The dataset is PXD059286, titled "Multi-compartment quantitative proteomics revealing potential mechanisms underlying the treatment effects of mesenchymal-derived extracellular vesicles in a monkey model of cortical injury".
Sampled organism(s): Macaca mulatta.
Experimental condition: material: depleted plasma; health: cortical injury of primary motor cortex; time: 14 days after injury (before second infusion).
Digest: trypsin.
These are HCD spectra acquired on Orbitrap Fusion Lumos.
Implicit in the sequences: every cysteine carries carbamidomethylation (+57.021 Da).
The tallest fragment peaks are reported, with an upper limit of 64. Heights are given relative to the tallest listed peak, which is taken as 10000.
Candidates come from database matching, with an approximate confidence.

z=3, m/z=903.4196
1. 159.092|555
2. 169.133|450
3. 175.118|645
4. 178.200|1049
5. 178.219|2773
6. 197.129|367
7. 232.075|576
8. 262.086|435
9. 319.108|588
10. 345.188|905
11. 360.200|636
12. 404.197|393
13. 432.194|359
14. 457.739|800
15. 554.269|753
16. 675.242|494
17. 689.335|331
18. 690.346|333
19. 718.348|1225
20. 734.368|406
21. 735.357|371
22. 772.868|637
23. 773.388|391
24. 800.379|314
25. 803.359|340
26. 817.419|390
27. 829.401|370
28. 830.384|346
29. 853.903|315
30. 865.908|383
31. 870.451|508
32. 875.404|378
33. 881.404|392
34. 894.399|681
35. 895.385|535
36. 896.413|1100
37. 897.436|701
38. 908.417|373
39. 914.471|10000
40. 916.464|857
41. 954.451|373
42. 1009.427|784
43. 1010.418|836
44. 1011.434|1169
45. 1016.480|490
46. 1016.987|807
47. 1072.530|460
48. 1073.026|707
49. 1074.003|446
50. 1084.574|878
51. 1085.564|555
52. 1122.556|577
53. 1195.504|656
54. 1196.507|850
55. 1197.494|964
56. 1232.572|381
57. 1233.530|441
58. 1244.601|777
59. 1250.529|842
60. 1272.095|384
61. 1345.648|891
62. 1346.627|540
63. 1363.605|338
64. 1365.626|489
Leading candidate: ACEDAQKTCSVITCGIPVTNGTP(ox)GR
Certainty: 40%
Could also be: -
Measured neutral mass: 2707.237 Da
Assigned peaks: internal PV-CO (169.133) | y1 (175.118) | internal PV (197.129) | b2 (232.075) | internal TC (262.086) | internal TCG (319.108) | y3 (345.188) | internal ITCG (432.194) | y9++ (457.739) | b6 (675.242) | y7 (718.348) | y8 (817.419) | y9-NH3 (897.436) | y9 (914.471) | y20-H2O++ (1072.530) | y20-NH3++ (1073.026) | y11 (1084.574) | y12 (1244.601) | y13 (1345.648) | b12 (1363.605)